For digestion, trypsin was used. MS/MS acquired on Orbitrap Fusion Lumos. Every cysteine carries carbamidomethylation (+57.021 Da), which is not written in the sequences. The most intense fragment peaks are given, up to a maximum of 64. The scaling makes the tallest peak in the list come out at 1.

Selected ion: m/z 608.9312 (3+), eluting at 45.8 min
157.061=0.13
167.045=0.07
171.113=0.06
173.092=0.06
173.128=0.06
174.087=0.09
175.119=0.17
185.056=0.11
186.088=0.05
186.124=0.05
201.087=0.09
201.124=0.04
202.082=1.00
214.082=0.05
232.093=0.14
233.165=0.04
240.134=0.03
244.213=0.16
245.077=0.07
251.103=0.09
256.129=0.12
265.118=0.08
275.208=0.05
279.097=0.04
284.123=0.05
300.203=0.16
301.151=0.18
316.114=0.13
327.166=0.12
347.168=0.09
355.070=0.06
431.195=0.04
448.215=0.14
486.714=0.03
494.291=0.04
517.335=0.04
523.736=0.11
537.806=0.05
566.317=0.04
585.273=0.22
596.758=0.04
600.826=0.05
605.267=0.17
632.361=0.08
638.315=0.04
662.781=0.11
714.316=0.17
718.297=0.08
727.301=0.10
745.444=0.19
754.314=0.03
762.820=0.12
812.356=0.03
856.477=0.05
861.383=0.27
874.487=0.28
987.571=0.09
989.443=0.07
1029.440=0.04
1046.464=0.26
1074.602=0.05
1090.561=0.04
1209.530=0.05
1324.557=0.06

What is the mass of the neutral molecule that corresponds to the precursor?
Neutral mass = 3 × (m/z − 1.00728) = 1823.772 Da.

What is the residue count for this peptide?
16 residues.

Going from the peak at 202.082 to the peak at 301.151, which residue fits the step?
Observed difference: 99.069. Matching residue: valine (V). Residue mass: 99.068.

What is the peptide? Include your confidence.
SNVAEDYGQFEHTGDR, probability 0.99

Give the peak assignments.
171.113: internal-VA
173.092: internal-AE-CO
174.087: y3(2+)
175.119: y1
185.056: b2-NH3
186.088: internal-GQ
201.087: internal-AE
202.082: b2
245.077: internal-ED
251.103: internal-DY-CO
279.097: internal-DY
284.123: b3-NH3
301.151: b3
316.114: internal-AED
347.168: y3
431.195: y7(2+)
448.215: y4
486.714: y8-NH3(2+)
523.736: y9(2+)
585.273: y5
596.758: y10-NH3(2+)
605.267: y10(2+)
662.781: y11(2+)
714.316: y6
718.297: y12-H2O(2+)
727.301: y12(2+)
754.314: y13-NH3(2+)
762.820: y13(2+)
812.356: y14(2+)
861.383: y7
989.443: y8
1029.440: y9-NH3
1046.464: y9
1209.530: y10
1324.557: y11
Probable co-eluting peptide: SGSLELDELKK, charge 2, m/z 609.83; its peaks: b3 232.093, y2 275.208, y4 517.335, y5 632.361, y6 745.444, y7 874.487, y8 987.571, y9 1074.602